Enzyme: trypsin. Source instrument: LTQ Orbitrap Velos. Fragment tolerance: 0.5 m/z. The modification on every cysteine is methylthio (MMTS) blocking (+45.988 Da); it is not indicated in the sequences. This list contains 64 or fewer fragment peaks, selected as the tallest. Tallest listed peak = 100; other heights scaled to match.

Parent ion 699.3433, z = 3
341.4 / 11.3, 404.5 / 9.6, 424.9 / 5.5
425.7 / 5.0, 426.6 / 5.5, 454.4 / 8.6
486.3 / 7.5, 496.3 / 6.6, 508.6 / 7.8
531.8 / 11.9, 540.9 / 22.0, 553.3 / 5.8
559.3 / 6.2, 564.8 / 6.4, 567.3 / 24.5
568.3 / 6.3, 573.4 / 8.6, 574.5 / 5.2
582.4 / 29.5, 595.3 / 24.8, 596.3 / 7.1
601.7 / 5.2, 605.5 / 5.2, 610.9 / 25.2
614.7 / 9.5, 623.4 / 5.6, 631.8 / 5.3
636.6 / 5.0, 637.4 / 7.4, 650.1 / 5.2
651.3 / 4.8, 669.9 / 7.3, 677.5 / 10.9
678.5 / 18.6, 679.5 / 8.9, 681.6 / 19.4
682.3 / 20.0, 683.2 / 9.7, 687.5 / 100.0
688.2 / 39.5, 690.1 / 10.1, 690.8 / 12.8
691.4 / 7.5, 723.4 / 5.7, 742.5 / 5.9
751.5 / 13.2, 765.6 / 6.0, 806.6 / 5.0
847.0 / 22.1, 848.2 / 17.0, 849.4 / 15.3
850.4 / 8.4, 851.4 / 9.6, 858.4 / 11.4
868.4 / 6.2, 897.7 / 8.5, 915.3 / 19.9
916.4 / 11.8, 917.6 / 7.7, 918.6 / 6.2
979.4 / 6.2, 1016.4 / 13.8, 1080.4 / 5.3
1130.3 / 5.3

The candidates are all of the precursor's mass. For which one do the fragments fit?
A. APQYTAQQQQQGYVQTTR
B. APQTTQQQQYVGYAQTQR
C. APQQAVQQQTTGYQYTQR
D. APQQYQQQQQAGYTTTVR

C
Count of matched b and y ions: 3 for A, 3 for B, 17 for C and 3 for D.

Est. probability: 0.99
Explained peaks: 496.3 b_5 | 531.8 b_10-H2O(2+) | 540.9 b_10(2+) | 559.3 y_9(2+) | 567.3 y_4 | 568.3 y_4+i | 582.4 b_11-H2O(2+) | 595.3 b_6 | 596.3 b_6+i | 610.9 b_12-H2O(2+) | 623.4 y_10(2+) | 678.5 y_11-H2O(2+) | 687.5 y_11(2+) | 723.4 b_7 | 751.5 y_12(2+) | 847.0 b_15(2+) | 851.4 b_8 | 858.4 y_6 | 897.7 b_16(2+) | 915.3 y_7 | 916.4 y_7+i | 979.4 b_9 | 1016.4 y_8 | 1080.4 b_10